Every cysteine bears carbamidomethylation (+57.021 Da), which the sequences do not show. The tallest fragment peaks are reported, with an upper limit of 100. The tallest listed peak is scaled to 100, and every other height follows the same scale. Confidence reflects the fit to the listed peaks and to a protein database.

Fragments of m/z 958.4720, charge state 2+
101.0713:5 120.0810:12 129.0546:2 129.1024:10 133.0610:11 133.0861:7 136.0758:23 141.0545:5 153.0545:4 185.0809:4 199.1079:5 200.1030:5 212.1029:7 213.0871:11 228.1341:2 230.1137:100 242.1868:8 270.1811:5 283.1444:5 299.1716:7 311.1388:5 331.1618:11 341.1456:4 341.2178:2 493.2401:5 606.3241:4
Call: QAVQTIQTEYFYLTPN [55%]
Precursor neutral mass: 1914.929 Da
What each peak is:
101.07,a1
120.08,immonium F
133.06,y1
136.08,immonium Y
199.11,internal TP
200.10,b2
212.10,y2-H2O
213.09,y2-NH3
228.13,internal VQ
230.11,y2
283.14,internal YF-CO
299.17,b3
311.14,internal YF
331.16,y3

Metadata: In terms of species, the sample is from Rattus norvegicus. Experimental condition: method: nanoLC-MS/MS, data-dependent acquisition, label-free. Proteolysis was carried out with trypsin.